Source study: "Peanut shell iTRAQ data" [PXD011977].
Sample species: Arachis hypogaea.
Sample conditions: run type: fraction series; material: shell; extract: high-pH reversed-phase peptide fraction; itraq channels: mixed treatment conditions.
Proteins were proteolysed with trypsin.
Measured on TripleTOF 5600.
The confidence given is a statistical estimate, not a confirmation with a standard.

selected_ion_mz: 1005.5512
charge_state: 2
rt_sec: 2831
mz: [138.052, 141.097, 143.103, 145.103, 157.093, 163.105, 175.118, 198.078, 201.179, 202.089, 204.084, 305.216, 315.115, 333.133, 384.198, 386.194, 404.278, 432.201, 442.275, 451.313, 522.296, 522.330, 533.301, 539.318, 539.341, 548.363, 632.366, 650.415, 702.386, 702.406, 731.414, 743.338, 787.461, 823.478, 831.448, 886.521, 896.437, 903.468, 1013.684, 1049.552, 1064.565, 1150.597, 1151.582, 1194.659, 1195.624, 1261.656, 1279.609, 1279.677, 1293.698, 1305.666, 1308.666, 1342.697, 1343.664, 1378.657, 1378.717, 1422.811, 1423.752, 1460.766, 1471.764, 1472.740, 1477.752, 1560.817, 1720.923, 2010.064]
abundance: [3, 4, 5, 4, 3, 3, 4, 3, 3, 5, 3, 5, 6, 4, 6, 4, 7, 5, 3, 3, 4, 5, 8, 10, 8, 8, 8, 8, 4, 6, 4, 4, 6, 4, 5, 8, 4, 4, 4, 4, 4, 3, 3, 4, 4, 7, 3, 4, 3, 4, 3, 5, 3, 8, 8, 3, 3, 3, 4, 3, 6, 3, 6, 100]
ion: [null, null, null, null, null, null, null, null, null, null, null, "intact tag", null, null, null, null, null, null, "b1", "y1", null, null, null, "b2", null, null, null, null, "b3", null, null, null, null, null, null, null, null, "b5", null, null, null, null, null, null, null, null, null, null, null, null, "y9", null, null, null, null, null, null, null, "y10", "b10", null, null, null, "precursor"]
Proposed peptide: [iTRAQ8plex]-HPYSNQRNNGSK[iTRAQ8plex] (90%)
Explained intensity: 36%; Bond coverage: 6 of 11; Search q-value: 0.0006